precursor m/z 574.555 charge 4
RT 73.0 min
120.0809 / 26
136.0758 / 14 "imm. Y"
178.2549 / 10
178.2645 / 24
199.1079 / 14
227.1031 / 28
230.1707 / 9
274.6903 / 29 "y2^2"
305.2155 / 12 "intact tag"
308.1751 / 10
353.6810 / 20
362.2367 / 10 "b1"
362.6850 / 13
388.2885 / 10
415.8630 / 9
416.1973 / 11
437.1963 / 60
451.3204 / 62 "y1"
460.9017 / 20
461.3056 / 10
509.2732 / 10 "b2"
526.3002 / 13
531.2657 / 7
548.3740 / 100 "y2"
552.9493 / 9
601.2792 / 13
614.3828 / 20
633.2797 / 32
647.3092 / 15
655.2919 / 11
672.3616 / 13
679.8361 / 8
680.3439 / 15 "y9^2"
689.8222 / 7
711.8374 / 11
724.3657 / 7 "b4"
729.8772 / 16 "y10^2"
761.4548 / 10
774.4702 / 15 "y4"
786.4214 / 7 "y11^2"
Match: [+304.2071]-GM[+15.9949]NTLVGYDLVPEPK[+304.2071], carrying a potassium ion in place of a proton (+37.956 Da) at an undetermined site
Probability correct: 0.90
Species: Mus musculus
Observed mass: 2294.191 Da

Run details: Organism: Mus musculus. Conditions of this sample: material: heart. Protein cleavage by trypsin. Tandem mass spectra were obtained on Orbitrap Fusion Lumos by means of HCD fragmentation.